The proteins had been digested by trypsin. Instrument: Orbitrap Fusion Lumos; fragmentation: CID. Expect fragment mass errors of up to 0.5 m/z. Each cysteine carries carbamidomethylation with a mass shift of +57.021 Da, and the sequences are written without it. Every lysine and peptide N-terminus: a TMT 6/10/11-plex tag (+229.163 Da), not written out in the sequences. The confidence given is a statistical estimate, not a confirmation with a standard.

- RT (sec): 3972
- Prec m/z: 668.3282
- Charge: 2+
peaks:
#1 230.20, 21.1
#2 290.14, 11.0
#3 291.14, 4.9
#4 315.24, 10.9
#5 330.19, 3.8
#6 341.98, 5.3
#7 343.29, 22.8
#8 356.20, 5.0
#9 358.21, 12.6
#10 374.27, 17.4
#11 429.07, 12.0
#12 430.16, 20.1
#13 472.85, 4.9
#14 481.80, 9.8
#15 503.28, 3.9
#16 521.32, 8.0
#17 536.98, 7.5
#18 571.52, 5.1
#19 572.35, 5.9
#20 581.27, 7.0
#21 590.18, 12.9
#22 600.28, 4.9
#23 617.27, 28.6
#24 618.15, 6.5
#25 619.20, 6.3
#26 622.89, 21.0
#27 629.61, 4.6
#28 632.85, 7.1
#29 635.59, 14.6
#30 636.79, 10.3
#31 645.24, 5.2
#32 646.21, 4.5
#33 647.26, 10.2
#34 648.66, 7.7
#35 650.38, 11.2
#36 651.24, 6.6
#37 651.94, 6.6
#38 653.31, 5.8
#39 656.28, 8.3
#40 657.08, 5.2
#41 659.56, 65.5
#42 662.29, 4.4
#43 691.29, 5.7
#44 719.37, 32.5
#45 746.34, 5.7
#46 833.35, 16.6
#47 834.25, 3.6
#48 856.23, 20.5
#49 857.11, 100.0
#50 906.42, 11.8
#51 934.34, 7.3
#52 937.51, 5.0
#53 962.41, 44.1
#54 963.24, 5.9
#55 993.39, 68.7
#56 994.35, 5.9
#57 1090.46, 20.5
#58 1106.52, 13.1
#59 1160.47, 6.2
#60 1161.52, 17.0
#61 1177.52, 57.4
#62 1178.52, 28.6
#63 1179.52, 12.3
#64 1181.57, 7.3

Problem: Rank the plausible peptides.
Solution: ISCENEQAR
Estimated confidence: 0.99

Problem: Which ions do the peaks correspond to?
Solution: 315.24 is a1, 343.29 is b1, 356.20 is y3-H2O, 374.27 is y3, 430.16 is b2, 503.28 is y4, 572.35 is b3-H2O, 590.18 is b3, 600.28 is y5-NH3, 617.27 is y5, 618.15 is y5 13C, 659.56 is prec-H2O^2, 719.37 is b4, 746.34 is y6, 833.35 is b5, 834.25 is b5 13C, 906.42 is y7, 962.41 is b6, 963.24 is b6 13C, 993.39 is y8, 994.35 is y8 13C, 1090.46 is b7, 1161.52 is b8

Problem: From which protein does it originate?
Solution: Tyrosine-protein phosphatase non-receptor type 12 (Ptpn12, A6K5C4), residues 162 to 170; it is shared, with other genes numbering 1.

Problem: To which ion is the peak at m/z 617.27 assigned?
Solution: Ion y5 is the peak at m/z 617.27: the last 5 residues (NEQAR), charge 1+.

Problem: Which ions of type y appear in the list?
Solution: y3, y4, y5, y6, y7 and y8.

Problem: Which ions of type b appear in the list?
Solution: b1, b2, b3, b4, b5, b6, b7 and b8.